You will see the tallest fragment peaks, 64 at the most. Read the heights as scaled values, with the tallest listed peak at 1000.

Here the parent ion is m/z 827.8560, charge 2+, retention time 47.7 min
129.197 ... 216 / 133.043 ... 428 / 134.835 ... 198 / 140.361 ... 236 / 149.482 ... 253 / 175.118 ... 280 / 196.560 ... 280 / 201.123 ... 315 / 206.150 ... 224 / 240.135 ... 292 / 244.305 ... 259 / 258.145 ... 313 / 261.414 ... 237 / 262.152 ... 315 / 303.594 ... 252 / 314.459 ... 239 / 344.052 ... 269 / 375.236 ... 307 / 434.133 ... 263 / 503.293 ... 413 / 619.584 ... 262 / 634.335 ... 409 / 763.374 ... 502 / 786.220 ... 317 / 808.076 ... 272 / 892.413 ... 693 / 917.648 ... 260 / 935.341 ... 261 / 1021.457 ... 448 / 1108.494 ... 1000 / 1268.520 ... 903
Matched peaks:
  175.118 y1
  262.152 y2
  375.236 y3
  503.293 y4
  634.335 y5
  763.374 y6
  892.413 y7
  1021.457 y8
  1108.494 y9
  1268.520 y10
  201.123 b2
  258.145 b3
  240.135 b3-H2O
  434.133 int SGEC[Carbamidomethyl]
  133.043 C(cam) immonium
Putative IDs:
- LSGEC[Carbamidomethyl]SEEEMQLSR, 75%
- anything else, 25%

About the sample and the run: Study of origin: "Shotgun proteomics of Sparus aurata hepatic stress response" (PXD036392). Organism of origin: Sparus aurata. Conditions of this sample: material: liver; trial: net handling; time: 45 days. Proteolysis was carried out with trypsin. Spectra were acquired on Q Exactive.